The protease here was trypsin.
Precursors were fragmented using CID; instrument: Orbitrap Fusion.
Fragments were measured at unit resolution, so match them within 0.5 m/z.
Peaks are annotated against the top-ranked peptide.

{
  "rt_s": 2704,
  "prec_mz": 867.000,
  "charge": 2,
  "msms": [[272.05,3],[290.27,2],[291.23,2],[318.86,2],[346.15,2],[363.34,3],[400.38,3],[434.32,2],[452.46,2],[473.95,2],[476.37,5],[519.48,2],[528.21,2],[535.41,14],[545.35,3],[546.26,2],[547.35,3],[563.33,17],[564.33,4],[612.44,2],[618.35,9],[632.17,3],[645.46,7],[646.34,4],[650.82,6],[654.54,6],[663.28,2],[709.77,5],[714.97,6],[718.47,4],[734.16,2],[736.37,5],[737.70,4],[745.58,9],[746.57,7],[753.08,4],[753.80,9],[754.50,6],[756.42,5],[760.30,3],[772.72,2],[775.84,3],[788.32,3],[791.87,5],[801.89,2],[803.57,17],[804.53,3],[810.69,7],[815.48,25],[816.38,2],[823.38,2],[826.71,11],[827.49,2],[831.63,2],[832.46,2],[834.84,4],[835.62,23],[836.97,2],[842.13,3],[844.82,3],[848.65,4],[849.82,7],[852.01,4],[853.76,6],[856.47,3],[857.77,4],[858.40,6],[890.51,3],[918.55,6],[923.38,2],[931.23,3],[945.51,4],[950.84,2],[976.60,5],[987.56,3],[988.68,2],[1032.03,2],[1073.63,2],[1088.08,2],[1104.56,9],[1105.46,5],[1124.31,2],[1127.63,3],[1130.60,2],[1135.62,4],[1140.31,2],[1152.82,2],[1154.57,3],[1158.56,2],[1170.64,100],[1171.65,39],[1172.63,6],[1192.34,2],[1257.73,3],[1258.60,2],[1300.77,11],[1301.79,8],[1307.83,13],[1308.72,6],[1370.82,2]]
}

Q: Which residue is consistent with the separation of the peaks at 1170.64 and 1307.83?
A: The peaks are 137.19 apart, matching histidine (H) with residue mass 137.06.

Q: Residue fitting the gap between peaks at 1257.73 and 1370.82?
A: A difference of 113.09 is observed; it matches leucine or isoleucine (L/I), residue mass 113.08.

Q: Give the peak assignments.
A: 363.34 y3; 476.37 y4; 745.58 y7; 945.51 y9; 1170.64 y11; 1307.83 y12; 753.80 y14(2+); 563.33 b5; 1158.56 b11; 1257.73 b12; 1370.82 b13; 856.47 y8-18; 545.35 b5-18; 535.41 a5; 564.33 b5+i; 1171.65 y11+i; 1258.60 b12+i; 1308.72 y12+i

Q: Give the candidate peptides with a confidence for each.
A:
1) LLAQHPQAEVAVITSR 99%

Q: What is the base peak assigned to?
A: The ion at m/z 1170.64 is y11, corresponding to the last 11 residues (PQAEVAVITSR), charge 1+.